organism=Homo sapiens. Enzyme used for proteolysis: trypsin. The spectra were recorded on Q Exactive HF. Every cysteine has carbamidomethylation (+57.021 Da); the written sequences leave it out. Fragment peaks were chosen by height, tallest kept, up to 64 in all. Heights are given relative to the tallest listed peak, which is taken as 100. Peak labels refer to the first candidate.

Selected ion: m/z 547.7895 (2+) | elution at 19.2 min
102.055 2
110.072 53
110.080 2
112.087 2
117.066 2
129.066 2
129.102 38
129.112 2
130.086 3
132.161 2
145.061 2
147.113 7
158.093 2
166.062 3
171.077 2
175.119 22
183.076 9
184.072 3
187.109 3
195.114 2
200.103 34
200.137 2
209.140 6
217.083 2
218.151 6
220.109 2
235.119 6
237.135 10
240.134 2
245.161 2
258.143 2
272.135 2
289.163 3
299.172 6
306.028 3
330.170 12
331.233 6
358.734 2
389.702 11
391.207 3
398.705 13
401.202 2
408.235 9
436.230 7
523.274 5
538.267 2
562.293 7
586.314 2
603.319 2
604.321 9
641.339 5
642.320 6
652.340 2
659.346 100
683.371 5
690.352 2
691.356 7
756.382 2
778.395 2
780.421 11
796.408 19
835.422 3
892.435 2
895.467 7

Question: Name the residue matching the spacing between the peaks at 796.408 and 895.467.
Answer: The residue matching the gap of 99.059 is valine (V), residue mass 99.068.

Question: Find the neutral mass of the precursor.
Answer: The expression (m/z − 1.00728) × 2 evaluates to 1093.564 Da.

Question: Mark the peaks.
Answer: y6 (659.346) | imm H (110.072) | b2 (200.103) | y1 (175.119) | y7 (796.408) | y7 2+ (398.705) | y7-H2O 2+ (389.702) | VH internal (237.135) | b2-NH3 (183.076) | a4 (408.235) | b4 (436.230) | y8 (895.467) | y5 (562.293) | VH-CO internal (209.140) | b3 (299.172) | y6-NH3 (642.320) | HP internal (235.119) | y6-H2O (641.339) | y2 (289.163) | SV internal (187.109) | imm R (129.112) | y7-H2O (778.395) | y1-NH3 (158.093) | b5-H2O 2+ (258.143) | y2-NH3 (272.135) | imm R-NH3 (112.087)

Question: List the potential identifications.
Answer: AQVHPSSVNR 99%

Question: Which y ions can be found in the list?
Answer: y1, y2, y5, y6, y7 and y8.

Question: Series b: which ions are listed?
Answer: b2, b3 and b4.

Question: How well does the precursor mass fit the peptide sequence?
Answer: theoretical_mz=547.7887; error=+1.5 ppm.

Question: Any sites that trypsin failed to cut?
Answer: No site was missed.